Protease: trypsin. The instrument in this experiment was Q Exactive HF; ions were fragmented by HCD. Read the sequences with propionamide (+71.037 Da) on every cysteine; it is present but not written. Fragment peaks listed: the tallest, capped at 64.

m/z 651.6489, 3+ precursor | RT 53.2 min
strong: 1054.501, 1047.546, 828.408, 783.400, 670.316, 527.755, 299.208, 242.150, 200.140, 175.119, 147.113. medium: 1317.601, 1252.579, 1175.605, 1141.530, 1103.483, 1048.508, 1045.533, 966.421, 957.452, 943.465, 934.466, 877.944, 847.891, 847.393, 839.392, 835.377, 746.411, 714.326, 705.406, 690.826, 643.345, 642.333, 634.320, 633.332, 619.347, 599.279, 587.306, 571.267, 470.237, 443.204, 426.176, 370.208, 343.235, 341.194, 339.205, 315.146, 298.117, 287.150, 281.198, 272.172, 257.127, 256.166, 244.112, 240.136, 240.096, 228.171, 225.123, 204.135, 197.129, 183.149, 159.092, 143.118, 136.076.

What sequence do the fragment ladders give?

Converting the precursor at m/z 651.6489 (3+) to neutral mass gives 1951.925 Da.

With water plus a proton (19.018) as the starting point, the y ladder from the C-terminus reads:
y1 147.113: +128.095 = K
y2 204.135: +57.022 = G
y3 341.194: +137.059 = H
y4 470.237: +129.043 = E
y5 599.279: +129.042 = E
y6 670.316: +71.037 = A
y7 783.400: +113.084 = L/I
y8 957.452: +174.052 = C(+71.04)
y9 1054.501: +97.049 = P
y10 1141.530: +87.029 = S
What is left from the last y ion to MH+: 811.40 = a stretch of undetermined residues

Series: b; read from: N-terminus; start: a proton (1.007):
b2 242.150: +241.143 = a gap, perhaps L/I + Q
b3 370.208: +128.058 = Q

Joining the ladders at b 370.208 and y 1141.530: 442.20 = a stretch of undetermined residues

Together the steps give {241.143}Q{442.20}SPCLAEEHGK, with each open stretch written as its mass. L stands for leucine or isoleucine, which have the same mass.

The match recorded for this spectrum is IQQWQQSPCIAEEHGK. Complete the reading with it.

241.143 Da is IQ, whose residues add up to 241.143.
442.20 Da is WQQ, whose residues add up to 442.196.
Its calculated mass is 1951.921 Da, and the precursor gives 1951.925.

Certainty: 99%
What each peak is: y1 at 147.113 | y2 at 204.135 | y3 at 341.194 | y4 at 470.237 | y5 at 599.279 | y6 at 670.316 | y7 at 783.400 | y8 at 957.452 | y9 at 1054.501 | y9²⁺ at 527.755 | y10 at 1141.530 | y10²⁺ at 571.267 | b2 at 242.150 | b3 at 370.208 | y14-H2O²⁺ at 847.393 | y14-NH3²⁺ at 847.891 | b2-NH3 at 225.123 | internal-QQW at 443.204 | immonium W at 159.092